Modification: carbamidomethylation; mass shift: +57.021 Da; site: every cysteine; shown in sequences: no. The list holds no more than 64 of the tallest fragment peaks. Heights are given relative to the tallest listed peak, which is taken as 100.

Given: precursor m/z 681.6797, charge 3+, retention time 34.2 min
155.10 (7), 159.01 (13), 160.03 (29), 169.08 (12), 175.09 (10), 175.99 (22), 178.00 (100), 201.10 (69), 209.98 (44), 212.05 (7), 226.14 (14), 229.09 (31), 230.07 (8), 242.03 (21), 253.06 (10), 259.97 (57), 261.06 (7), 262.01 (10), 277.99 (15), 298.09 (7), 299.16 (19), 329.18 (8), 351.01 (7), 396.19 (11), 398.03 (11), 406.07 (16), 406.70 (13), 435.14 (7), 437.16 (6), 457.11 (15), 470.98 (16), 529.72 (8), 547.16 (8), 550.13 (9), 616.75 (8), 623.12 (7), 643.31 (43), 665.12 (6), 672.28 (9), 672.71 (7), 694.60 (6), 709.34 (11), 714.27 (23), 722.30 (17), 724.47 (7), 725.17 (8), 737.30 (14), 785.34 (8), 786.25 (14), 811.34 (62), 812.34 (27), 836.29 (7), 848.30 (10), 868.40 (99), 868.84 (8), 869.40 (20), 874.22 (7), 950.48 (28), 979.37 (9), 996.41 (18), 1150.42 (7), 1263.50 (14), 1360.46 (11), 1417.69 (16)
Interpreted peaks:
175.09	y1
201.10	a2
212.05	b2-NH3
229.09	b2
329.18	y3
406.70	y8^2
457.11	y4
547.16	y11^2
616.75	b13^2
643.31	y6
672.28	y14-NH3^2 or y14-H2O^2
709.34	y15^2
714.27	y7
785.34	b17-NH3^2 or b17-H2O^2
811.34	y8
812.34	y8 13C
868.40	y9
950.48	b10
996.41	y10
1150.42	y12
1263.50	y13
1417.69	y15
Matches:
  DIVGP(+15.99)KGPP(+15.99)GPQGPAGEQGPR 55%
  DIVGPKGP(+15.99)P(+15.99)GPQGPAGEQGPR 10%
Localization is not certain.
Precursor neutral mass: 2042.017 Da

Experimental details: The sample was digested using trypsin. Fragmentation mode: HCD. Expect fragment mass errors of up to 0.5 m/z.